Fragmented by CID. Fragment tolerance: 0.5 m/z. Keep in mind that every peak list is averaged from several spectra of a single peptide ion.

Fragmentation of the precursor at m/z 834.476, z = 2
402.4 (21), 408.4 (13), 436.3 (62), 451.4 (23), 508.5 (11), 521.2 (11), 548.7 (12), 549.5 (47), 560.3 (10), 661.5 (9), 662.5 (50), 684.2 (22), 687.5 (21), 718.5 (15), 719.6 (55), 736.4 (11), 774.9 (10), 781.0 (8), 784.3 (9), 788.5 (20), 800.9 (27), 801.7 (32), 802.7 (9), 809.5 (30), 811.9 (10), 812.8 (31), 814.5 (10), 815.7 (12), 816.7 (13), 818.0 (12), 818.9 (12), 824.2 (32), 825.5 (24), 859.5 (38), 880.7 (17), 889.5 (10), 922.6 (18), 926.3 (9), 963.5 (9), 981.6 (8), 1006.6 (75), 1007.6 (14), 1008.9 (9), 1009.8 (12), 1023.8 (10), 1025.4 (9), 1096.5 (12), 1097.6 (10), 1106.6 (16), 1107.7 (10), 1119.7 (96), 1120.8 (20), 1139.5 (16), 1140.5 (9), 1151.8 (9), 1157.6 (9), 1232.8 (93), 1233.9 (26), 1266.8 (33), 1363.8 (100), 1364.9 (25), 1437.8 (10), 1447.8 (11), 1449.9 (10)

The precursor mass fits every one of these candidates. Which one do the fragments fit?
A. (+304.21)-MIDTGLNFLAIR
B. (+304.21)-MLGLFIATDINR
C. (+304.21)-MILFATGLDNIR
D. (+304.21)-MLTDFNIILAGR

C, peptide (+304.21)-MILFATGLDNIR.

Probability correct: 99%
Peak identities:
402.4 y3
687.5 y6
788.5 y7
859.5 y8
1006.6 y9
1119.7 y10
1232.8 y11
436.3 b1
549.5 b2
662.5 b3
809.5 b4
880.7 b5
981.6 b6
1151.8 b8
1266.8 b9
1363.8 b10-NH3
408.4 a1
825.5 p-H2O^2+
1007.6 y9 M+1
1120.8 y10 M+1
1233.9 y11 M+1
1364.9 b10-NH3 M+1